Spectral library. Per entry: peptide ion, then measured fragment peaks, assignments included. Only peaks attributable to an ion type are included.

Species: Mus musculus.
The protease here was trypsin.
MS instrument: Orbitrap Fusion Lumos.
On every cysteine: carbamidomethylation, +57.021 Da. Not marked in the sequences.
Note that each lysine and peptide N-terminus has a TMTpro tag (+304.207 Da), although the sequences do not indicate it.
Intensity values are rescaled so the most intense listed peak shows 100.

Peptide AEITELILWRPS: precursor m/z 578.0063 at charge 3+
* 102.06 -> 42 "imm(E)"
* 112.09 -> 12 "imm(R-NH3)"
* 159.09 -> 16 "imm(W)"
* 203.10 -> 30 "y2"
* 213.09 -> 11 "int. TE-H2O"
* 231.10 -> 10 "int. TE"
* 342.18 -> 11 "y3-NH3"
* 359.21 -> 20 "y3"
* 376.25 -> 29 "b1"
* 456.28 -> 12 "int. LWR"
* 505.30 -> 100 "b2"
* 545.29 -> 55 "y4"
* 618.38 -> 52 "b3"
* 658.37 -> 76 "y5"
* 701.41 -> 53 "b4-H2O"
* 719.43 -> 22 "b4"
* 771.46 -> 37 "y6"
* 830.47 -> 14 "b5-H2O"
* 848.47 -> 76 "b5"
* 884.55 -> 18 "y7"
Assignment confidence: 99%

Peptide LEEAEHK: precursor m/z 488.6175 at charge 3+
* 102.06 -> 31 "imm(E)"
* 110.07 -> 100 "imm(H)"
* 267.11 -> 7 "int. EH"
* 294.69 -> 23 "y2++"
* 305.22 -> 31 "whole tag"
* 390.30 -> 5 "a1"
* 418.30 -> 20 "b1"
* 451.32 -> 65 "y1"
* 547.34 -> 18 "b2"
* 588.38 -> 20 "y2"
* 676.39 -> 36 "b3"
* 719.43 -> 6 "a4"
* 747.43 -> 22 "b4"
* 876.47 -> 21 "b5"
Assignment confidence: 98%

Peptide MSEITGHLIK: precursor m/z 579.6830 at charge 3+
* 104.05 -> 9 "imm(M)"
* 110.07 -> 100 "imm(H)"
* 305.22 -> 20 "whole tag"
* 451.32 -> 46 "y1"
* 530.78 -> 8 "b7++"
* 564.41 -> 28 "y2"
* 652.33 -> 20 "b3"
* 677.50 -> 13 "y3"
* 866.47 -> 15 "b5"
* 923.48 -> 21 "b6"
Assignment confidence: 99%

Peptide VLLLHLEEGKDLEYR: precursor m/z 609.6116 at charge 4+
* 102.06 -> 2 "imm(E)"
* 110.07 -> 100 "imm(H)"
* 136.08 -> 9 "imm(Y)"
* 175.12 -> 10 "y1"
* 223.16 -> 9 "int. LH-CO"
* 251.15 -> 9 "int. LH"
* 305.22 -> 5 "whole tag"
* 321.16 -> 3 "y2-NH3"
* 338.18 -> 19 "y2"
* 376.29 -> 5 "a1"
* 404.28 -> 25 "b1"
* 440.80 -> 7 "b5++"
* 517.37 -> 41 "b2"
* 561.87 -> 3 "b7++"
* 580.31 -> 17 "y4"
* 602.46 -> 4 "a3"
* 630.45 -> 55 "b3"
* 657.36 -> 4 "y8++"
* 695.34 -> 4 "y5"
* 715.55 -> 3 "a4"
* 721.88 -> 12 "y9++"
* 743.54 -> 42 "b4"
* 778.42 -> 15 "y10++"
* 846.95 -> 6 "y11++"
* 903.50 -> 3 "y12++"
Assignment confidence: 99%

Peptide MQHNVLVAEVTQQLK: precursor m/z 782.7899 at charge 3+
* 101.07 -> 3 "imm(Q)"
* 110.07 -> 18 "imm(H)"
* 201.09 -> 2 "int. AE"
* 201.12 -> 2 "int. VT"
* 230.12 -> 4 "int. TQ"
* 300.16 -> 2 "int. VAE"
* 305.22 -> 7 "whole tag"
* 351.19 -> 22 "b3++"
* 358.17 -> 2 "int. TQQ"
* 399.70 -> 2 "b4-NH3++"
* 408.21 -> 100 "b4++"
* 436.26 -> 5 "b1"
* 451.32 -> 32 "y1"
* 457.75 -> 85 "b5++"
* 505.78 -> 2 "b6-NH3++"
* 514.29 -> 45 "b6++"
* 563.83 -> 18 "b7++"
* 564.32 -> 22 "b2"
* 564.41 -> 19 "y2"
* 599.34 -> 9 "b8++"
* 663.86 -> 8 "b9++"
* 673.38 -> 3 "a3"
* 674.46 -> 2 "y3-H2O"
* 675.44 -> 6 "y3-NH3"
* 692.47 -> 10 "y3"
* 701.38 -> 10 "b3"
* 802.51 -> 2 "y4-H2O"
* 803.50 -> 4 "y4-NH3"
* 815.42 -> 9 "b4"
* 820.53 -> 5 "y4"
* 886.50 -> 2 "a5"
* 914.49 -> 7 "b5"
* 921.57 -> 9 "y5"
* 1020.64 -> 2 "y6"
* 1027.57 -> 7 "b6"
* 1126.65 -> 3 "b7"
* 1220.73 -> 2 "y8"
Assignment confidence: 99%